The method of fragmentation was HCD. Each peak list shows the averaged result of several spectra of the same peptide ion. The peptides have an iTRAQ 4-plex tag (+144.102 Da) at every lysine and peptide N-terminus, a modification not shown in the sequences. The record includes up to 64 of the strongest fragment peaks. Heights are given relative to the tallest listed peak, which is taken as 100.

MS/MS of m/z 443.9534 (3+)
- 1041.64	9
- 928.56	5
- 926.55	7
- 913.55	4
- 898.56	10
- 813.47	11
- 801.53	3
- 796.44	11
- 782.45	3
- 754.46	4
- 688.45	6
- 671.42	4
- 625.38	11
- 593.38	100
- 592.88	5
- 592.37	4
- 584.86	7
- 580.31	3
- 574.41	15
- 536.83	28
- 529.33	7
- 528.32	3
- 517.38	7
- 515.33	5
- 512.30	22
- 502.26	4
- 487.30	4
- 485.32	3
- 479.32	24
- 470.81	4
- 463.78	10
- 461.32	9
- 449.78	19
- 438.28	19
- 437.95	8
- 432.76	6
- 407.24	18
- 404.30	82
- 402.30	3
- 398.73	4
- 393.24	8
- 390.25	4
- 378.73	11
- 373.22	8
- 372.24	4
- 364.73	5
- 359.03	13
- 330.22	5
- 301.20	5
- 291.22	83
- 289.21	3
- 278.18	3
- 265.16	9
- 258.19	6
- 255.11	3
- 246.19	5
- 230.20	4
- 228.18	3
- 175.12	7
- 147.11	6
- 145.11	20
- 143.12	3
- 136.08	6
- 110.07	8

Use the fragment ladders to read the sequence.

Given a precursor m/z of 443.9534 and a charge of 3+, the neutral mass equals 1328.838 Da.

y-ion ladder, read starting at the C-terminus, from H2O plus a proton (19.018):
y1 291.22: +272.20 = K(+144.10)
y2 404.30: +113.08 = L/I
y3 517.38: +113.08 = L/I
y4 574.41: +57.03 = G
y5 688.45: +114.04 = N
y6 801.53: +113.08 = L/I
From the final y ion to the full peptide (MH+): 528.32 = a gap, left open

From a start of one proton (1.007), the b ions read from the N-terminal end:
b1 258.19: +257.18 = L/I with the terminal +144.10
b2 373.22: +115.03 = D
b3 529.33: +156.11 = R
b? 813.47: +284.14 = possibly F + H, or Q + R (order not shown)
b? 926.55: +113.08 = L/I
Last b -> MH+ - H2O (whole peptide): 385.29 = possibly K(+144.10) + L/I (order not shown)

Peptide: IDRLNGIIK | calculated mass: 1328.838 Da. These steps cannot tell L from I.

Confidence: 99%
Marked peaks: 291.22 = y1, 404.30 = y2, 517.38 = y3, 574.41 = y4, 688.45 = y5, 801.53 = y6, 479.32 = y7(2+), 536.83 = y8(2+), 258.19 = b1, 373.22 = b2, 529.33 = b3, 265.16 = b3(2+), 378.73 = b5(2+), 813.47 = b6, 407.24 = b6(2+), 926.55 = b7, 463.78 = b7(2+), 671.42 = y5-NH3, 470.81 = y7-NH3(2+), 528.32 = y8-NH3(2+), 512.30 = b3-NH3, 625.38 = b4-NH3, 796.44 = b6-NH3, 398.73 = b6-NH3(2+), 230.20 = a1, 898.56 = a7, 437.95 = p-H2O(3+), 438.28 = p-NH3(3+), 145.11 = intact tag